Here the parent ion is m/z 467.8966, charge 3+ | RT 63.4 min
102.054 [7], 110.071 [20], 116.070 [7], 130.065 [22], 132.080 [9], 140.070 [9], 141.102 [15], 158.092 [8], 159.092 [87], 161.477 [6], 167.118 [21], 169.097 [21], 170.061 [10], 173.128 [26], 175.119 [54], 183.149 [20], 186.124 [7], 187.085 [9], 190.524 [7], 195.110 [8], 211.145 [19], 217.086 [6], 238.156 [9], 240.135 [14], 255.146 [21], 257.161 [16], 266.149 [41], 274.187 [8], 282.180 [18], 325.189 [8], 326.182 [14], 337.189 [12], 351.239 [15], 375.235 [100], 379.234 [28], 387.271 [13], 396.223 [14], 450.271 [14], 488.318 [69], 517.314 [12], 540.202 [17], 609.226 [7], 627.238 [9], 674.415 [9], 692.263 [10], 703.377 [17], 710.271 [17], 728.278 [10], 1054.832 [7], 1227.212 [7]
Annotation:
175.119,y1 +R
375.235,y3 +SL
488.318,y4 +I
540.202,b5
627.238,b6 +S
728.278,b7 +T
158.092,y1-NH3
609.226,b6-H2O
710.271,b7-H2O
102.054,immonium E
110.071,immonium H
159.092,immonium W
Interpretation: DETHGSTWISLR
Probability: 99%
Calculated monoisotopic mass: 1400.6684 Da; Mass error: -0.3 ppm; Explained intensity: 43%; Cleavages seen: 6 of 11; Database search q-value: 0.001; Source protein: NUDIX domain-containing protein (JK351_12485, A0A8T5C3S2); Precursor neutral mass: 1400.668 Da; Specificity: one end was not made by the enzyme

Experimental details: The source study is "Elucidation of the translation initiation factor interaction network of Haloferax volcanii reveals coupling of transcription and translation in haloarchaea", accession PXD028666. Sample: Haloferax volcanii. The study maps the protein-protein interaction network of archaeal translation initiation factors and RNA polymerase subunits in Haloferax volcanii. N-terminally His6-tagged baits were overproduced in deletion or wild-type strains, affinity isolated under high salt, and co-isolated proteins identified by LC-MS/MS, with DHFR-overproducing and empty-vector strains as negative controls, in three biological replicates. Sample conditions: material: cytoplasmic extract, nickel affinity eluate; extract: His6-tag co-affinity isolation, tryptic digest. Digestion: trypsin. Spectra were acquired by HCD fragmentation; the instrument was LTQ Orbitrap Velos.